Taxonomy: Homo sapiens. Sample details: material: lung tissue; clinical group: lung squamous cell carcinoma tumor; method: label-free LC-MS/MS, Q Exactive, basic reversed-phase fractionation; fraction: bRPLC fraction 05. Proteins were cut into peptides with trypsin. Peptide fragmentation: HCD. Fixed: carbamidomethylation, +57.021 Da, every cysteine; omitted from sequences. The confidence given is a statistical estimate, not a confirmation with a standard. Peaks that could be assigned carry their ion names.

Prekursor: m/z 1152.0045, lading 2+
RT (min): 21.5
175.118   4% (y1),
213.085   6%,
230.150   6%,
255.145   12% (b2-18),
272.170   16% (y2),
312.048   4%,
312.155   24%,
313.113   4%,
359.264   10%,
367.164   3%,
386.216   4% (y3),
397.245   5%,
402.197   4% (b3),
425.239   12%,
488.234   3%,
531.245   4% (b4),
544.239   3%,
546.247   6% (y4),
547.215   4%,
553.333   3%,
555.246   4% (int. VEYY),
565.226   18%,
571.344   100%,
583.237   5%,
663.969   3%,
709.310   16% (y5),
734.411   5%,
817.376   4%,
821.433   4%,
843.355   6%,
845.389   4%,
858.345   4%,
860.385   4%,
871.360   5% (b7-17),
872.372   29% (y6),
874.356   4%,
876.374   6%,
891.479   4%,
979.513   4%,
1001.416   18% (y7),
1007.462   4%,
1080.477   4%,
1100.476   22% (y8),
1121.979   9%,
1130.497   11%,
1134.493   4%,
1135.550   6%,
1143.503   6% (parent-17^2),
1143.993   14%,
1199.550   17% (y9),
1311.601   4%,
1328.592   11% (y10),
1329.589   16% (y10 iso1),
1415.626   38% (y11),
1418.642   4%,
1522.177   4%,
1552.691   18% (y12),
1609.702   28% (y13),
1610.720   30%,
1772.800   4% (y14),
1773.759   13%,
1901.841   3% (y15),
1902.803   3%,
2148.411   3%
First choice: (carb)-TKEEYGHSEVVEYYCNPR
Posterior probability: 0.99
Modified residues: carbamylation on the N-terminus
Chemical formula: C99H143N27O35S
Calculated monoisotopic mass: 2301.9961 Da
Precursor error: -0.7 ppm
Explained intensity: 43%
Backbone bonds with an ion: 15 of 17
Species: Homo sapiens